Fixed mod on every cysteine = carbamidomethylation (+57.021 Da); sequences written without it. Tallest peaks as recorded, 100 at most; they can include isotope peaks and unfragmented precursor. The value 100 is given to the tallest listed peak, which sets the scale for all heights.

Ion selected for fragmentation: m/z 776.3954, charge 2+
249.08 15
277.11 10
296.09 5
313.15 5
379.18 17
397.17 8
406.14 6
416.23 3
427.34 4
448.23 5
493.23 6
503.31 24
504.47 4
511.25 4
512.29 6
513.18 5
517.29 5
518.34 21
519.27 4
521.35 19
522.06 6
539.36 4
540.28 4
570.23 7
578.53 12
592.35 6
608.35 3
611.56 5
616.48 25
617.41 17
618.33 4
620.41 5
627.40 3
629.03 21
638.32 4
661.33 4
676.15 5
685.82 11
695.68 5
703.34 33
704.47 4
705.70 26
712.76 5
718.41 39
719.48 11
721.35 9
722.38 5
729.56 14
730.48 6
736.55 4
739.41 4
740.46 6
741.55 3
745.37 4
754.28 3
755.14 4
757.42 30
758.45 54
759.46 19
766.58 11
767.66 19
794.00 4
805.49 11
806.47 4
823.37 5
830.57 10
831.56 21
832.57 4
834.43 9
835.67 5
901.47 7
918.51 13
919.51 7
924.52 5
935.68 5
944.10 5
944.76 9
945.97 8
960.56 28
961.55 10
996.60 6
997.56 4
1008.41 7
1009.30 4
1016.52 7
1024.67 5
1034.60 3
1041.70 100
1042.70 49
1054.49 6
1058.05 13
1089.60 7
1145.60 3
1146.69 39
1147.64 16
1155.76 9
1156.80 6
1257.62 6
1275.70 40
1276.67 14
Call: YLEGEEITVEELK
Chance of being right: 0.99
Other contenders: -
Matched intensity: 35%; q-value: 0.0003; Precursor neutral mass: 1550.776 Da
Peak assignments: y4 at 518.34, y5 +V at 617.41, y6 +T at 718.41, y7 +I at 831.56, y8 +E at 960.56, y9 +E at 1089.60, y10 +G at 1146.69, y11 +E at 1275.70, b2 +YL at 277.11, b5 +EGE at 592.35, b6 +E at 721.35, b7 +I at 834.43, b9 +TV at 1034.60, y11-H2O at 1257.62, b6-H2O at 703.34, b9-H2O at 1016.52, b10-H2O at 1145.60, a2 at 249.08, precursor-H2O^2 at 767.66, y4 iso1 at 519.27, y5 iso1 at 618.33, b6-H2O iso1 at 704.47, y6 iso1 at 719.48, b6 iso1 at 722.38, y7 iso1 at 832.57, y8 iso1 at 961.55, y10 iso1 at 1147.64, y11 iso1 at 1276.67

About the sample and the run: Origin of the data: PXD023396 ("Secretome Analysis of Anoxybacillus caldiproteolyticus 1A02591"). Derived from Thermaerobacillus caldiproteolyticus. The sample: strain: 1A02591; material: culture supernatant (secretome); medium: casein medium (0.3% casein, 0.2% yeast extract, artificial seawater, pH 7.5); time: 12 h growth at 55°C; extract: TCA/acetone precipitated proteins, trypsin digest; genome: JAEILW000000000. Enzymatic digestion was performed using trypsin. Mass spectrometer: LTQ Orbitrap Elite. Fragmentation method: CID. Low-resolution MS/MS; allow 0.5 m/z on fragment masses.